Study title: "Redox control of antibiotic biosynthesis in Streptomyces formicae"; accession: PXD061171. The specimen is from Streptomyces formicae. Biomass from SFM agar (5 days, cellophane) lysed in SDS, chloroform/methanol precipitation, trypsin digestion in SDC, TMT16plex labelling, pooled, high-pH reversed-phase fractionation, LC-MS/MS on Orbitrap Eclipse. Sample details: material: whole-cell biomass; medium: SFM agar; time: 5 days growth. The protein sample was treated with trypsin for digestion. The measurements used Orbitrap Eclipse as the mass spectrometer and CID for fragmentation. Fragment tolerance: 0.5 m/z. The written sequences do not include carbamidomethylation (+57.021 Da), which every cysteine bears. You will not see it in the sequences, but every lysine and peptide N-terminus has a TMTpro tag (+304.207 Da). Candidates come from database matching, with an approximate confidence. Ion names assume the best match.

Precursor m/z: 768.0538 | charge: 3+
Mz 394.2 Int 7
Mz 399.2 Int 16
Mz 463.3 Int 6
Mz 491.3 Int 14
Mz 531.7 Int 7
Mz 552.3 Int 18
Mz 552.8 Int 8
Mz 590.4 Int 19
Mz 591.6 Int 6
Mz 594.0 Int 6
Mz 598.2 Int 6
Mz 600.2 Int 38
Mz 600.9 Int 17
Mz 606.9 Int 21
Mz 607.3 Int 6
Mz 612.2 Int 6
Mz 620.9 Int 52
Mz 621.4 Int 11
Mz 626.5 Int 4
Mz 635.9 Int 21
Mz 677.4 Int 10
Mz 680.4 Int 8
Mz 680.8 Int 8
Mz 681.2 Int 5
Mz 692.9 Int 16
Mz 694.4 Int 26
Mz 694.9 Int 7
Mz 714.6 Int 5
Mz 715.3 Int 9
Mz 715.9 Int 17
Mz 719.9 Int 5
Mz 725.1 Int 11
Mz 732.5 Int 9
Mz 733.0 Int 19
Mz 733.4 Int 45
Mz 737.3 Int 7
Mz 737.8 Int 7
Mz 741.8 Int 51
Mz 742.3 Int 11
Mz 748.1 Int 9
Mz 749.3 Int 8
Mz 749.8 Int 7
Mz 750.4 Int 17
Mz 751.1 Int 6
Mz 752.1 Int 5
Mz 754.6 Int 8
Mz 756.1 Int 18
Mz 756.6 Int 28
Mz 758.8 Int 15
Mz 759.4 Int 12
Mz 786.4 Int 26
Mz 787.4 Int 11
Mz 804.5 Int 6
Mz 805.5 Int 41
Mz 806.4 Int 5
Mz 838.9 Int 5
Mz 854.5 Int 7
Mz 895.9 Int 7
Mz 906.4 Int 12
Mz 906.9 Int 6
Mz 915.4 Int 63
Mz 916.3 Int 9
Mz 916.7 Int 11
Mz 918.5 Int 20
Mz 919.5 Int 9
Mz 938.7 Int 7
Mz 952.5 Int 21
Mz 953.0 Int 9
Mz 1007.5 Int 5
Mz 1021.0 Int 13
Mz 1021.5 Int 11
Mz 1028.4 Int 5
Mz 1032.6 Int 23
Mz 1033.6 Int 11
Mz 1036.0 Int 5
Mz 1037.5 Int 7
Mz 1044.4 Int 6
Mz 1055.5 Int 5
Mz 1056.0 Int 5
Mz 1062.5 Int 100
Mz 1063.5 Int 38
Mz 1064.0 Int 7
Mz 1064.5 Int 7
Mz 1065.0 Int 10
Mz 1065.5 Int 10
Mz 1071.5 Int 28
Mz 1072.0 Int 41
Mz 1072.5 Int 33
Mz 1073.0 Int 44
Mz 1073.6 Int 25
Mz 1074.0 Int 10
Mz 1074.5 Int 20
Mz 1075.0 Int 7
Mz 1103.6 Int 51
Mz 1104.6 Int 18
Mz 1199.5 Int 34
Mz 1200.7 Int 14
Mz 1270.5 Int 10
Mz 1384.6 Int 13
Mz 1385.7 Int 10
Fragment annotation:
399.2	y3
463.3	a1
491.3	b1
531.7	y8++
590.4	b2
600.2	y9++
620.9	b8++
626.5	y5
635.9	y10++
677.4	b3
692.9	y11++
694.4	b9++
758.8	b10++
786.4	y6
805.5	b4
806.4	b4 isotope
838.9	b11++
895.9	b12++
906.4	y15++
915.4	y7
916.3	y7 isotope
918.5	b5
919.5	b5 isotope
952.5	b13++
1021.0	b14++
1032.6	b6
1033.6	b6 isotope
1055.5	b15-H2O++
1062.5	y8
1063.5	y8 isotope
1103.6	b7
1104.6	b7 isotope
1199.5	y9
1200.7	y9 isotope
1270.5	y10
1384.6	y11
1385.7	y11 isotope
Plausible peptides: {"WVSQINAHFECNIHSR": "high"}
Modified residues: only the fixed ones; Theoretical neutral mass: 2301.1398 Da; Matched intensity: 50%; Bond coverage: 14 of 15; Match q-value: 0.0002; Stretches of unproven order: S15-R16